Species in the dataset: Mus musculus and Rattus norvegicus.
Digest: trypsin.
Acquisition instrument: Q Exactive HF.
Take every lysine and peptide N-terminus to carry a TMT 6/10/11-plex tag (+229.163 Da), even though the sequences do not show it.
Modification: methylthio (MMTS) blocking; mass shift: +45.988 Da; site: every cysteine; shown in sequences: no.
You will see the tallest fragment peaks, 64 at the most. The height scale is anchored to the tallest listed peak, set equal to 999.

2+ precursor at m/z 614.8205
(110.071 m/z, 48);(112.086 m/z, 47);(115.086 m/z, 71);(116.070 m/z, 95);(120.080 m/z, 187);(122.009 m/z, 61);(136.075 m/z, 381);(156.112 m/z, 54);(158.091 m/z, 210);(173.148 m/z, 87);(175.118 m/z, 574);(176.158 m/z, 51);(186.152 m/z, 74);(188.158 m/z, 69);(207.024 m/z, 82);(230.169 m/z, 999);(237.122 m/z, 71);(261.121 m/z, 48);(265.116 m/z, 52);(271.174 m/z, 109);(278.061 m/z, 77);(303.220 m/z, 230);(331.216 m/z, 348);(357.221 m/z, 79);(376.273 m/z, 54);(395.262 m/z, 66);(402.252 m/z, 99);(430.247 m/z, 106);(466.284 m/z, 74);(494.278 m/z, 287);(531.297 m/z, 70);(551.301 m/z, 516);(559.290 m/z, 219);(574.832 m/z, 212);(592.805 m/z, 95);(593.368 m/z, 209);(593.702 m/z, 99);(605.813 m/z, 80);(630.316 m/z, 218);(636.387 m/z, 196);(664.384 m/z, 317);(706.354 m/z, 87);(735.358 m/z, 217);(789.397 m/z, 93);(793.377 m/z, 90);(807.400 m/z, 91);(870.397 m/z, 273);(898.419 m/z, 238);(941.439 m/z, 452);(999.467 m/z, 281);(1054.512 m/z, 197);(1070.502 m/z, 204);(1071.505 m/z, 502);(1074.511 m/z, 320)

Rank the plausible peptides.
TYGICGAIR (confidence 99%)

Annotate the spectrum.
cleaved tag at 230.17 | y1 at 175.12 | b3 at 551.30 | b7 at 941.44 | imm. Y at 136.08 | b1 at 331.22 | b4 at 664.38 | b2 at 494.28 | b6 at 870.40 | y8 at 898.42 | a1 at 303.22 | y7 at 735.36 | y1-NH3 at 158.09 | b8 at 1054.51 | a4 at 636.39 | y2-NH3 at 271.17 | CG internal at 207.02 | precursor-H2O^2+ at 605.81 | CGA internal at 278.06 | a2 at 466.28 | imm. R-NH3 at 112.09

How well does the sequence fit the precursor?
Compared with the calculated m/z (614.8226), the error amounts to -3.5 ppm.